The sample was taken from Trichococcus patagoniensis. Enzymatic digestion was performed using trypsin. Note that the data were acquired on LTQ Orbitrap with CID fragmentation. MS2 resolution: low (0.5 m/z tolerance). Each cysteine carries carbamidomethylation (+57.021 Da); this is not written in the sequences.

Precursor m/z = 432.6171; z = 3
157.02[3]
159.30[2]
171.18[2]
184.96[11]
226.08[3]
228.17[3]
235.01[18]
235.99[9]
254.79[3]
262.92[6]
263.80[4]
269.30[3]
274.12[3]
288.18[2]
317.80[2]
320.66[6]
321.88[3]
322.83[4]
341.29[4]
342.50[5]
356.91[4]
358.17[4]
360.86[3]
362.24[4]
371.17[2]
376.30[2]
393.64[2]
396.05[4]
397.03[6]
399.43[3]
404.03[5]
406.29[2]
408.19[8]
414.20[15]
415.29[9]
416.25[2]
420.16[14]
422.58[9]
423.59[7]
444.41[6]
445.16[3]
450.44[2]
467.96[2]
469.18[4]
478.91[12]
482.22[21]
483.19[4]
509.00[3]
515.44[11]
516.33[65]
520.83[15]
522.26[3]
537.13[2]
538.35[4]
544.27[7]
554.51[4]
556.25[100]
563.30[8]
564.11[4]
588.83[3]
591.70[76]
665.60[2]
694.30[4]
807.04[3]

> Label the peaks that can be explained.
y3 (376.30); y9 2+ (520.83); y10 2+ (556.25); y11 2+ (591.70); b2 (184.96); b7 (694.30); a3 (228.17)

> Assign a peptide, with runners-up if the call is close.
LAAPLDLLITKK
ID confidence: near certain
Next best: none

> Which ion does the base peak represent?
The annotation at m/z 556.25 is y10 2+, which stands for the last 10 residues (APLDLLITKK), charge 2+.